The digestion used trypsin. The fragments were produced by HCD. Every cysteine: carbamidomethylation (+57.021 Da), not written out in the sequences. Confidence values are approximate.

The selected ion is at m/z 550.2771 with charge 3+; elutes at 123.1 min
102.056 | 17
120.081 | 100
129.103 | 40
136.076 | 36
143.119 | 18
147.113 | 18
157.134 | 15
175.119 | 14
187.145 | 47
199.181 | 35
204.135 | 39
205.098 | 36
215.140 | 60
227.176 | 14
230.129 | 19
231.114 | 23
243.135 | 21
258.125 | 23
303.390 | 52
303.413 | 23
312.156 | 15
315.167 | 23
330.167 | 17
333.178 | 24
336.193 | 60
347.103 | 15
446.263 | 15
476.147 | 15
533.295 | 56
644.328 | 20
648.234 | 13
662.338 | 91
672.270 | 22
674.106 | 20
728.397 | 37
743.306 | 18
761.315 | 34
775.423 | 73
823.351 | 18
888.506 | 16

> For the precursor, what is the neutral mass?
First m/z − 1.00728, then × 3: 1647.809 Da.

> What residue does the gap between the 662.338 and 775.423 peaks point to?
With a residue mass of 113.084, leucine or isoleucine (L/I) matches the gap of 113.085.

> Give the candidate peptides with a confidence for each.
ICGEETALIESLEGK
Probability: 0.99

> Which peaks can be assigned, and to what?
immonium E (102.056), y1-18 (129.103), y1 (147.113), y2 (204.135), internal-IES-18 (312.156), y3-18 (315.167), internal-IES (330.167), y3 (333.178), internal-CGE (347.103), y4 (446.263), internal-CGEE (476.147), y5 (533.295), y6-18 (644.328), y6 (662.338), b6-18 (672.270), b7-18 (743.306), b7 (761.315), y7 (775.423), y8 (888.506)

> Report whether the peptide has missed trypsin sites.
None were missed.